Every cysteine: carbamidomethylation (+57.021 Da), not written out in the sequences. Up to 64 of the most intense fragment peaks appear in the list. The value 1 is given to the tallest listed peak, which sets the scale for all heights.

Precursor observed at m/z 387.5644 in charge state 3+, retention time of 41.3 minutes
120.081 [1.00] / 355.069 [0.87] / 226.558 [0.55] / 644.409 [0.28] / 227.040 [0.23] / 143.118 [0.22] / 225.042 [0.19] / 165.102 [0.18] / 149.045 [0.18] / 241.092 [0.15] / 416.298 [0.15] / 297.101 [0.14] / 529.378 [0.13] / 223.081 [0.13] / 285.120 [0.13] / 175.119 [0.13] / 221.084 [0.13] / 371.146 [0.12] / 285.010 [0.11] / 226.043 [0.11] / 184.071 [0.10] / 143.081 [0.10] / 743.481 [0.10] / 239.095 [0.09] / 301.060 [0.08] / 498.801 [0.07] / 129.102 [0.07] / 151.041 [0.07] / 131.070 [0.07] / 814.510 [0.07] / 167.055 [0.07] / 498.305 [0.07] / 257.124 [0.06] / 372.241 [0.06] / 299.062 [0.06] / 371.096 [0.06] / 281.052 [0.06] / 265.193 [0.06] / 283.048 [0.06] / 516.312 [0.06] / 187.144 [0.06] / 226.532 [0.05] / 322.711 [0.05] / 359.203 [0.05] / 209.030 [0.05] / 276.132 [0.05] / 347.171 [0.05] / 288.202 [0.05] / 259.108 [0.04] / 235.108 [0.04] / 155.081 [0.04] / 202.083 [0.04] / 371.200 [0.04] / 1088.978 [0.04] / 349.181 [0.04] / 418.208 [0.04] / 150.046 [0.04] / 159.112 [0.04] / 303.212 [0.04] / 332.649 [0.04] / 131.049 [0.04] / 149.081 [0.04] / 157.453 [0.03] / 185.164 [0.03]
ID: FQAAVDILRK
Posterior probability: 99%
Lower-ranked matches: -
Mods: none
Formula: C53H89N15O14
Calculated mass: 1159.6713 Da
Precursor error: +0.0 ppm
Bond coverage: 7 of 9
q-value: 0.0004
Residues whose order the peaks leave open: F1-Q2, R9-K10
Ion assignments:
  120.081 imm(F)
  129.102 y1-H2O
  259.108 b2-NH3
  265.193 y4 2+
  276.132 b2
  303.212 y2
  322.711 y5 2+
  347.171 b3
  372.241 y6 2+
  416.298 y3
  418.208 b4
  498.305 y9-H2O 2+
  498.801 y9-NH3 2+
  529.378 y4
  644.409 y5
  743.481 y6
  814.510 y7

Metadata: Sample origin: Arabidopsis thaliana. enzyme=trypsin. Fragmentation: HCD; instrument: Orbitrap Exploris 480.